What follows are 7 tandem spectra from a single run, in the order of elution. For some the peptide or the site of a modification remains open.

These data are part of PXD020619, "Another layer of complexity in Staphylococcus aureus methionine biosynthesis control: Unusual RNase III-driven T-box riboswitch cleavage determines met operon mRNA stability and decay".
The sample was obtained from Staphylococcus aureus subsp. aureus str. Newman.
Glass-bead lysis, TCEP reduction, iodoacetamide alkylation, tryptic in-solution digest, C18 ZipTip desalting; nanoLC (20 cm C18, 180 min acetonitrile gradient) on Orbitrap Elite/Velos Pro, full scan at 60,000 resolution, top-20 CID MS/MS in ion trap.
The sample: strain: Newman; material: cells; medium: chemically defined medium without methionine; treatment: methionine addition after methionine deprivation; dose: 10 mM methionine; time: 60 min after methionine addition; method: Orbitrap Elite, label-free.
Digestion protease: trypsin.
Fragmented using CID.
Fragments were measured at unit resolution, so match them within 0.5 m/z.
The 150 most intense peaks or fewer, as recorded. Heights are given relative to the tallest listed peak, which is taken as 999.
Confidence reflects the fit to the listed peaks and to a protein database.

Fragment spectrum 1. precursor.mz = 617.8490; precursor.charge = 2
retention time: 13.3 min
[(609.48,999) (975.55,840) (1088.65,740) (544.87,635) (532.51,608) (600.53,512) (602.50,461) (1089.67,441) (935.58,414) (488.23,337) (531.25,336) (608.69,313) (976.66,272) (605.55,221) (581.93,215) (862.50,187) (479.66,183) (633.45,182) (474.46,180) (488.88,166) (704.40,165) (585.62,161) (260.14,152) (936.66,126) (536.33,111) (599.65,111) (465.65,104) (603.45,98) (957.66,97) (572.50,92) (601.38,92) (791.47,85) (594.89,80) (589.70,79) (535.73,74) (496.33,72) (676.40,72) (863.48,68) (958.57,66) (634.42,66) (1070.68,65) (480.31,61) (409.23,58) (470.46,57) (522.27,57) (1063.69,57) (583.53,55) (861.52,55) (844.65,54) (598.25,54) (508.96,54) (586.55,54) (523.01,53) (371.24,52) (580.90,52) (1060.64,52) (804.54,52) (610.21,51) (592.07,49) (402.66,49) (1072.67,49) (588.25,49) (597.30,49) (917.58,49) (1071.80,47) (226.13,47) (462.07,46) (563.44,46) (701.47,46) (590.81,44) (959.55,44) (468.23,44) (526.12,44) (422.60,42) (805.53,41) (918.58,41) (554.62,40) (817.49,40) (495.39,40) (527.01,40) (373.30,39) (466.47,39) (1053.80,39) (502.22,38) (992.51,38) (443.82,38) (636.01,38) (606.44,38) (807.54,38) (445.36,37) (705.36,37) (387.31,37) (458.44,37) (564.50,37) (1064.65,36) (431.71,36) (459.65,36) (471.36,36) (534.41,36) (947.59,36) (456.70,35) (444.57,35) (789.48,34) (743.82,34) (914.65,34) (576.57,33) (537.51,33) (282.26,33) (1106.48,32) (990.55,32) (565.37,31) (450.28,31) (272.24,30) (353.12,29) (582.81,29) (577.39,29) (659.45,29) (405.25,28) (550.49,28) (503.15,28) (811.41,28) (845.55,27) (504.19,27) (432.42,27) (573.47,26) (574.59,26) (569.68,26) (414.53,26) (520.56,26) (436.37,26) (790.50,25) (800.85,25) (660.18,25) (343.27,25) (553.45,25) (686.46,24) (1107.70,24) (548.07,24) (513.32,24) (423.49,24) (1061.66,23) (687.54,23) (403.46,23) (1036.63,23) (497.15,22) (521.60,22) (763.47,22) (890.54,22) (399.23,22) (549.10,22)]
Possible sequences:
1) GNKD[Dehydrated]HVASALIK - 0.90
PTMs: dehydration on D4
Elemental formula: C54H91N17O16
Protein: 5-methyltetrahydropteroyltriglutamate--homocysteine methyltransferase (metE, A6QE38)
Peak labels: 260.14 = y2; 272.24 = a3; 282.26 = b3-H2O; 373.30 = y3; 488.23 = b10 2+; 531.25 = y5; 532.51 = y10 2+; 544.87 = b11 2+; 602.50 = y6; 603.45 = y6 isotope; 608.69 = p-H2O 2+; 633.45 = b6; 634.42 = b6 isotope; 701.47 = y7; 704.40 = b7; 705.36 = b7 isotope; 791.47 = b8; 862.50 = b9; 863.48 = b9 isotope; 917.58 = y9-H2O; 935.58 = y9; 936.66 = y9 isotope; 975.55 = b10; 976.66 = b10 isotope; 1063.69 = y10; 1064.65 = y10 isotope; 1088.65 = b11; 1089.67 = b11 isotope

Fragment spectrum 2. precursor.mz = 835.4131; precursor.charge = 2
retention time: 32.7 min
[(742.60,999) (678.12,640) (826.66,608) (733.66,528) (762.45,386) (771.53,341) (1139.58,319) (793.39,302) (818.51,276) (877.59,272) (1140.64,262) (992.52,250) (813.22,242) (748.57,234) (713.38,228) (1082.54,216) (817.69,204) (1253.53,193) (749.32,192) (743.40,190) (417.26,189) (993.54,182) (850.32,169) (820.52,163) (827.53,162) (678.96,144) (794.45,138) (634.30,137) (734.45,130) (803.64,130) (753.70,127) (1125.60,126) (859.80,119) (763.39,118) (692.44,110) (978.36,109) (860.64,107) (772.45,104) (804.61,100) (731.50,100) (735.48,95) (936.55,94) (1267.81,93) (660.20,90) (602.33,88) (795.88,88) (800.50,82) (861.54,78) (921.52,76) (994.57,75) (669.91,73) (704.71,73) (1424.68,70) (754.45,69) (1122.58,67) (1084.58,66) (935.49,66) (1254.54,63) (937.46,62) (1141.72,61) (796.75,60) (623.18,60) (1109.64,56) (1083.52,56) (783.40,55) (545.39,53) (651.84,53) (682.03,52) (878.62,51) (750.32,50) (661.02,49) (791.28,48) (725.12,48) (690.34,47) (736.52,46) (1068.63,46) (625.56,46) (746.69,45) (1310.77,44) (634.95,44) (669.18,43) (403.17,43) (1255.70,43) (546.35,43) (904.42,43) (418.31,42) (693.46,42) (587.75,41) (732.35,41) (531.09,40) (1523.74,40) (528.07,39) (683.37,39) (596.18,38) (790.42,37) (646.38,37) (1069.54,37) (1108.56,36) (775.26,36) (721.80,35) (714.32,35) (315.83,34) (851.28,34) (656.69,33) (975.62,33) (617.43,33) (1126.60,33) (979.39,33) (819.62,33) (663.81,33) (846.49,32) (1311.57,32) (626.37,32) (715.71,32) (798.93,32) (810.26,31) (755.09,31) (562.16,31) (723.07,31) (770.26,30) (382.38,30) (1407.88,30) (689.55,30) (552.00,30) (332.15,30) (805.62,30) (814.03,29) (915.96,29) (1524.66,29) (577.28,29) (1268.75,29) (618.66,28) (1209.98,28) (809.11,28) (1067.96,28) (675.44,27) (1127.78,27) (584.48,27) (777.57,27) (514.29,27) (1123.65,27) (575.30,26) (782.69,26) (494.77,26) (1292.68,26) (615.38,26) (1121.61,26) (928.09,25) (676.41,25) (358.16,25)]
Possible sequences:
1) ADESKFDQFK[Carbamidomethyl]GNVK - 0.65
Peak labels: 403.17 = b4; 417.26 = y4; 418.31 = y4 isotope; 514.29 = b5-NH3; 602.33 = y5; 634.30 = y10 2+; 660.20 = b6-H2O; 661.02 = b6-H2O isotope; 678.12 = b6 or y11 2+; 731.50 = y6-H2O; 733.66 = y12-H2O 2+; 742.60 = y12 2+; 762.45 = b13 2+; 775.26 = b7-H2O; 793.39 = b7; 794.45 = b7 isotope; 826.66 = p-H2O 2+; 877.59 = y7; 878.62 = y7 isotope; 904.42 = b8-NH3; 921.52 = b8; 992.52 = y8; 993.54 = y8 isotope; 1121.61 = y9-H2O; 1122.58 = y9-NH3; 1123.65 = y9-NH3 isotope; 1139.58 = y9; 1140.64 = y9 isotope; 1253.53 = b10; 1254.54 = b10 isotope; 1267.81 = y10; 1268.75 = y10 isotope; 1292.68 = b11-H2O; 1424.68 = b12; 1523.74 = b13; 1524.66 = b13 isotope

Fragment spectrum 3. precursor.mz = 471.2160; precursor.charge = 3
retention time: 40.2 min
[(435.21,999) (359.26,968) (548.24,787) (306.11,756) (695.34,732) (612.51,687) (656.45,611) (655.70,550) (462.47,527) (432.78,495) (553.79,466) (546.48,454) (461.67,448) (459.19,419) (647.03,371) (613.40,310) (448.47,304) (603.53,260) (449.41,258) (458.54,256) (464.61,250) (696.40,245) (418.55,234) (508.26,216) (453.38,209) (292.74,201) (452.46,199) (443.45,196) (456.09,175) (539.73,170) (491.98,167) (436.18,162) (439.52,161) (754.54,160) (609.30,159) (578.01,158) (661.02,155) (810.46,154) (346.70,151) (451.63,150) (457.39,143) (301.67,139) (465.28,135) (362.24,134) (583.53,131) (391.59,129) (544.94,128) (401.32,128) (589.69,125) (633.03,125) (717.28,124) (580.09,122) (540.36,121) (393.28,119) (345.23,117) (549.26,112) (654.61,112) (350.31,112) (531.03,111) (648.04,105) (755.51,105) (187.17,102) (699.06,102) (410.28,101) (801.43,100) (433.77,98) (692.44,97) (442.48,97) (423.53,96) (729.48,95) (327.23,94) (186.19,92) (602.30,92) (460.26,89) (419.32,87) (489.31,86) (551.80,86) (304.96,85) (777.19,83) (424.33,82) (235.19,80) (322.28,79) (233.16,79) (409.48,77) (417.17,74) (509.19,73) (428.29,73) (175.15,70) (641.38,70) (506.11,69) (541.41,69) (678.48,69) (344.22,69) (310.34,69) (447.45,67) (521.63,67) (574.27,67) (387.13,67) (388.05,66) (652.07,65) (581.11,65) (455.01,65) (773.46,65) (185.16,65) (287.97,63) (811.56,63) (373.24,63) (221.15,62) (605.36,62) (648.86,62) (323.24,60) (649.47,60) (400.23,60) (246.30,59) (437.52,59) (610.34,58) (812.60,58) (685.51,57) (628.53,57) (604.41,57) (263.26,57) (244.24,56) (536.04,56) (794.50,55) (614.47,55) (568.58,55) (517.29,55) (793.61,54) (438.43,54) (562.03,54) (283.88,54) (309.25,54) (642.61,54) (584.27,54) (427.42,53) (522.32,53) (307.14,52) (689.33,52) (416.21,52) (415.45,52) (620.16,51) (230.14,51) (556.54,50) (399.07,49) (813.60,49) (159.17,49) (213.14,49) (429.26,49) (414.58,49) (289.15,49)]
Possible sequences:
1) M[Oxidation]QS[Dehydrated]KEDFIEMR - 0.55
2) M[Oxidation]QSKE[Dehydrated]DFIEMR - 0.25
Peak labels (top candidate): 175.15 = y1; 301.67 = b5 2+; 306.11 = y2; 345.23 = b3; 359.26 = b6 2+; 432.78 = b7 2+; 435.21 = y3; 436.18 = y3 isotope; 489.31 = b8 2+; 548.24 = y4; 549.26 = y4 isotope; 553.79 = b9 2+; 602.30 = b5; 633.03 = y10 2+; 695.34 = y5; 696.40 = y5 isotope; 717.28 = b6; 810.46 = y6; 811.56 = y6 isotope

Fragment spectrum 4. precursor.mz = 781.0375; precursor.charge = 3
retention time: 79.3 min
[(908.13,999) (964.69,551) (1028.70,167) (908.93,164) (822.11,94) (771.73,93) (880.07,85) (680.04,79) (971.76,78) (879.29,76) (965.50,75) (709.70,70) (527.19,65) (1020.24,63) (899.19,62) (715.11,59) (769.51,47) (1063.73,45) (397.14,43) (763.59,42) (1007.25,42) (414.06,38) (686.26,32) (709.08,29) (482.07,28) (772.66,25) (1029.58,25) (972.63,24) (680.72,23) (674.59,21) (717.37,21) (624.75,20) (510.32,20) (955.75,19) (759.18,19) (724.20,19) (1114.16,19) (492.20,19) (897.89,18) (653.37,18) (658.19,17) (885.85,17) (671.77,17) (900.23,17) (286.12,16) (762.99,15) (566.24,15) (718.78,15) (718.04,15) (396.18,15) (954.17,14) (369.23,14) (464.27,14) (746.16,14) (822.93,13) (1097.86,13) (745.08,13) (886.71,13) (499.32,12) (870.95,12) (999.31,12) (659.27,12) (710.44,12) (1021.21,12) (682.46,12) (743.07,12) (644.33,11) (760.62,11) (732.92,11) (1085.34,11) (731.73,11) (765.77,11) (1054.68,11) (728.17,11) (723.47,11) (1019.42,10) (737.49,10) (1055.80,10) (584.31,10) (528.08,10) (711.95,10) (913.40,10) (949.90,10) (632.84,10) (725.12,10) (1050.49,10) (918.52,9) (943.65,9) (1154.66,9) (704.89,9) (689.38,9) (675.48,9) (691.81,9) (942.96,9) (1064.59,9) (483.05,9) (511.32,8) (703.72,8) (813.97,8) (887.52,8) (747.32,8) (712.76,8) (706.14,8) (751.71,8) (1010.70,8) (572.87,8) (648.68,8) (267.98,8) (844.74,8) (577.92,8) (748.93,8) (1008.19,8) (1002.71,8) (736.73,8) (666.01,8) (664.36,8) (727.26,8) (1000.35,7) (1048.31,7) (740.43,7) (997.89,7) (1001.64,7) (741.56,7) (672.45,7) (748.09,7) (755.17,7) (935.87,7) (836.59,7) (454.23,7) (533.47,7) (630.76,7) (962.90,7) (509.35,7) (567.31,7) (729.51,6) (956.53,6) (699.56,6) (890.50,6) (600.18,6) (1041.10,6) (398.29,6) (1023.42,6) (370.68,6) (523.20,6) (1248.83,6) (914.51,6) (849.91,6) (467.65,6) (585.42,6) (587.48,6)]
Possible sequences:
1) N[Deamidated]GLQLGDTLNC[Carbamidomethyl]SGAESYKEGVK - 0.90
2) NGLQ[Deamidated]LGDTLNC[Carbamidomethyl]SGAESYKEGVK - 0.10
PTMs: deamidation on N1 and carbamidomethylation on C11
Elemental formula: C97H157N27O38S
Protein: Catabolite control protein A (ccpA, P67655)
Peak labels (top candidate): 397.14 = b4-NH3; 398.29 = b4-NH3 isotope; 414.06 = b4; 510.32 = b5-NH3; 511.32 = b5-NH3 isotope; 527.19 = b5; 528.08 = b5 isotope; 686.26 = y19 3+; 715.11 = y13 2+; 771.73 = y14 2+; 822.11 = y15 2+; 879.29 = y16 2+; 908.13 = y17 2+; 964.69 = y18 2+; 1028.70 = y19 2+

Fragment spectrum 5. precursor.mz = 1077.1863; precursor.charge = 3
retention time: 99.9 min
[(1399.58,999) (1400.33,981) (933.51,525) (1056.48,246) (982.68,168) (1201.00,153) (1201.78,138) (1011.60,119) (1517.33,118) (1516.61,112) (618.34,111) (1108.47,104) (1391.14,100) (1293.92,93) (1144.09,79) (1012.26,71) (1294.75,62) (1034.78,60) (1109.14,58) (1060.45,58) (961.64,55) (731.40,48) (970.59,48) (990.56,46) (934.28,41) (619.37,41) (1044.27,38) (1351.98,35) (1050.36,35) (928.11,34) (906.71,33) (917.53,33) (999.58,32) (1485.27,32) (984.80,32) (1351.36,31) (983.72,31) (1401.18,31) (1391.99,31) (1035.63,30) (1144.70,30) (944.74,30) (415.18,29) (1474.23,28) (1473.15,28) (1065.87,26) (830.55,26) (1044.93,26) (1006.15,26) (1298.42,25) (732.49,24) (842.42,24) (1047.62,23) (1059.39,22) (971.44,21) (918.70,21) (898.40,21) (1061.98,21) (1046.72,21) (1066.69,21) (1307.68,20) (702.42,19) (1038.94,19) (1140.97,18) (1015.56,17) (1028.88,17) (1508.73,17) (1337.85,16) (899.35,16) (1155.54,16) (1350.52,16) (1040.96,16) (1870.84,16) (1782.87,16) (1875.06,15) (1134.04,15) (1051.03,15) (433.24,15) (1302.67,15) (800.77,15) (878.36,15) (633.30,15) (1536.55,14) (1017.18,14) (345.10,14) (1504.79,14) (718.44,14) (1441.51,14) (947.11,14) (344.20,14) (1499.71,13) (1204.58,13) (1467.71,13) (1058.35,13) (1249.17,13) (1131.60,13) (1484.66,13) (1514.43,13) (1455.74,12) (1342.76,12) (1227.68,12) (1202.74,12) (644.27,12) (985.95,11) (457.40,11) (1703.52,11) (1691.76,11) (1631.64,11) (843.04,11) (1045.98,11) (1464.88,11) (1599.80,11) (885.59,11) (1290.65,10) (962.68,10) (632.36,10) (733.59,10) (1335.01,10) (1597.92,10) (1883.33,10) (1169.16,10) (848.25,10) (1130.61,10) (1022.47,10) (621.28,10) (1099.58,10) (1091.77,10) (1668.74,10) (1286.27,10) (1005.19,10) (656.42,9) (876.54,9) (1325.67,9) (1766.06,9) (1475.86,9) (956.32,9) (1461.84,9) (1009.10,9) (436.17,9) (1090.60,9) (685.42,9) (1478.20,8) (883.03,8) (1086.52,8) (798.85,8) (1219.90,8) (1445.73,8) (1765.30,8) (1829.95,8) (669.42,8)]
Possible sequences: no confident match

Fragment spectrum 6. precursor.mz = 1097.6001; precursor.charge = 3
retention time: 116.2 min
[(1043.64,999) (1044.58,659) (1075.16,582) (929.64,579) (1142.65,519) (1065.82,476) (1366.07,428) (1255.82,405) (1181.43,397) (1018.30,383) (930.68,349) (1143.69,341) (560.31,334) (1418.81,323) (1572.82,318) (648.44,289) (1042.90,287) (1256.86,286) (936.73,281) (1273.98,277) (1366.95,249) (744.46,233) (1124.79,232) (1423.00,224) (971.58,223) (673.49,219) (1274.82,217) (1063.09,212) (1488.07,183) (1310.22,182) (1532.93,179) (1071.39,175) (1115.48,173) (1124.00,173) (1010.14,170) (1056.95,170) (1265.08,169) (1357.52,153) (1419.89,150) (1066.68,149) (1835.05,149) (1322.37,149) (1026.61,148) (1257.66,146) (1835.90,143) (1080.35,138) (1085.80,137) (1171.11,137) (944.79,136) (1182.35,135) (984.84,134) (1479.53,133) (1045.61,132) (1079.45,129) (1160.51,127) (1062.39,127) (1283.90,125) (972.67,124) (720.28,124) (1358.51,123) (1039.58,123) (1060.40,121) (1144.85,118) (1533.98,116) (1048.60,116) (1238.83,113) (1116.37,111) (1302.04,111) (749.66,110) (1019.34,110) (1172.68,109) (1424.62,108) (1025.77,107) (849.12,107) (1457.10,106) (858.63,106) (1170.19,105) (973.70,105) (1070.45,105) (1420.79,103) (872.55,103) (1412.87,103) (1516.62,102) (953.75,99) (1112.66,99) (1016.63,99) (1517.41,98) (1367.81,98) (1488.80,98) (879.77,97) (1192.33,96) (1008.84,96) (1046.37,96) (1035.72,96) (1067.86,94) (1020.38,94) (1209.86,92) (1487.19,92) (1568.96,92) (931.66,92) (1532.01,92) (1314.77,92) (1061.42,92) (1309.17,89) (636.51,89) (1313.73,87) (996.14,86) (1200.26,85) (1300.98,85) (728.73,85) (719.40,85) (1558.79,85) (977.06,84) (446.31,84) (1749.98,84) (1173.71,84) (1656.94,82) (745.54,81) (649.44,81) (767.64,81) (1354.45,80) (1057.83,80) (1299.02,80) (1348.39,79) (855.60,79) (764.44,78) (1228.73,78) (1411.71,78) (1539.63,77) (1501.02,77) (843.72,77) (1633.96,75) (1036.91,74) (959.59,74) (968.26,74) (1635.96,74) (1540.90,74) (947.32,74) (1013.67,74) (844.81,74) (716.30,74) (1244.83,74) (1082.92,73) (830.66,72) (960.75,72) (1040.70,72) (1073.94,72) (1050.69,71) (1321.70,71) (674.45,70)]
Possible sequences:
1) KKYDIPIIAQLTASNTNYLVNGQAINEGLK picked at isotope +1 - 0.65
2) KKYDIPIIAQLTASN[Deamidated]TNYLVNGQAINEGLK - 0.10
3) KKYDIPIIAQLTASNTNYLVN[Deamidated]GQAINEGLK - 0.05
4) KKYDIPIIAQ[Deamidated]LTASNTNYLVNGQAINEGLK - 0.05
Protein: 5-methyltetrahydrofolate-homocysteine methyltransferase (metH, A0A0H3KAS5)
Peak labels (top candidate): 446.31 = y4; 560.31 = y5; 648.44 = b5; 649.44 = b5 isotope; 673.49 = y6; 674.45 = y6 isotope; 744.46 = y7; 830.66 = a7; 855.60 = y8-NH3; 858.63 = b7; 872.55 = y8; 879.77 = b16 2+; 929.64 = y9; 930.68 = y9 isotope; 936.73 = b17 2+; 953.75 = y18 2+; 971.58 = b8; 972.67 = b8 isotope; 1018.30 = b18 2+; 1026.61 = y10-NH3; 1043.64 = y10; 1044.58 = y10 isotope; 1065.82 = b19-H2O 2+; 1142.65 = y11; 1143.69 = y11 isotope; 1181.43 = b21 2+; 1209.86 = b22 2+; 1255.82 = y12; 1256.86 = y12 isotope; 1273.98 = b23 2+; 1283.90 = b11; 1309.17 = b24 2+; 1321.70 = y25 2+; 1366.07 = b25 2+; 1418.81 = y13; 1419.89 = y13 isotope; 1423.00 = b26 2+; 1532.93 = y14; 1533.98 = y14 isotope; 1572.82 = b29 2+; 1633.96 = y15; 1656.94 = b15; 1835.05 = y17; 1835.90 = y17 isotope

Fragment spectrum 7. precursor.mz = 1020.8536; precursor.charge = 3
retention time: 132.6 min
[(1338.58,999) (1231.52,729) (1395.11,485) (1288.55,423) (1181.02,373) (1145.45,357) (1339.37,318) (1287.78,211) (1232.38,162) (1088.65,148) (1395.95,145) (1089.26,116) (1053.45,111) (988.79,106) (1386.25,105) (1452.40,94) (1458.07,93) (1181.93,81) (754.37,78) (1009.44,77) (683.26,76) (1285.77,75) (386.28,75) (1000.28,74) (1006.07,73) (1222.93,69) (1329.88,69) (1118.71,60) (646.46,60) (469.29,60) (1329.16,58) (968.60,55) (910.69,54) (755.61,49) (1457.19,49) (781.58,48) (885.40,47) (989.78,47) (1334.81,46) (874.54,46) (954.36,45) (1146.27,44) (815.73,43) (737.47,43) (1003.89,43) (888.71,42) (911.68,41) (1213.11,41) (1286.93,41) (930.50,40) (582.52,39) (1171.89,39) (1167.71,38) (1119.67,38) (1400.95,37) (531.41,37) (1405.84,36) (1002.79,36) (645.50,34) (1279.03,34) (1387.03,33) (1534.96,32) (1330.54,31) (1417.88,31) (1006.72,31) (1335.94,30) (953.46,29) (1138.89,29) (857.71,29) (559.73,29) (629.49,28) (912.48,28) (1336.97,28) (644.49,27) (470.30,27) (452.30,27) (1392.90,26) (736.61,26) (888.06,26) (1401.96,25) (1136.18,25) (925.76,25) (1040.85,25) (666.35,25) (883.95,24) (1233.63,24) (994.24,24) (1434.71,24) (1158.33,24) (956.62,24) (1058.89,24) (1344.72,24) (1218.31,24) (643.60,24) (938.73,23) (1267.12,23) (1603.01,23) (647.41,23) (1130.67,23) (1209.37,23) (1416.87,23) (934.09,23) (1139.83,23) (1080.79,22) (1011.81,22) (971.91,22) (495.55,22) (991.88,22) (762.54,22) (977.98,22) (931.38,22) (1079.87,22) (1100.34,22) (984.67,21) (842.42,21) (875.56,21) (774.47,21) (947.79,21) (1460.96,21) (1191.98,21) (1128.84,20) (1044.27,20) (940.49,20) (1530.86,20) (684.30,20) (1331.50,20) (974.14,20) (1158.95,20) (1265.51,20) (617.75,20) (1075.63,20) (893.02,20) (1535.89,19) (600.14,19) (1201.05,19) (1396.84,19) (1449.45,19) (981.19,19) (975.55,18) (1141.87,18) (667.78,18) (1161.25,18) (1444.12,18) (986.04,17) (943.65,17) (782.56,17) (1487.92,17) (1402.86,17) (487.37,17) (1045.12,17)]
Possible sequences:
1) [Carbamidomethyl]-TNLTLTAIAEAEKIEATDEDIDKELEK - 0.65
Peak labels: 386.28 = b3; 646.46 = y5; 647.41 = y5 isotope; 874.54 = y7; 875.56 = y7 isotope; 956.62 = b9; 988.79 = y17 2+; 1053.45 = y18 2+; 1088.65 = y19 2+; 1145.45 = y20 2+; 1181.02 = y21 2+; 1231.52 = y22 2+; 1233.63 = y10; 1285.77 = b12; 1286.93 = b12 isotope; 1287.78 = y23 2+; 1338.58 = y24 2+; 1395.11 = y25 2+; 1458.07 = b26 2+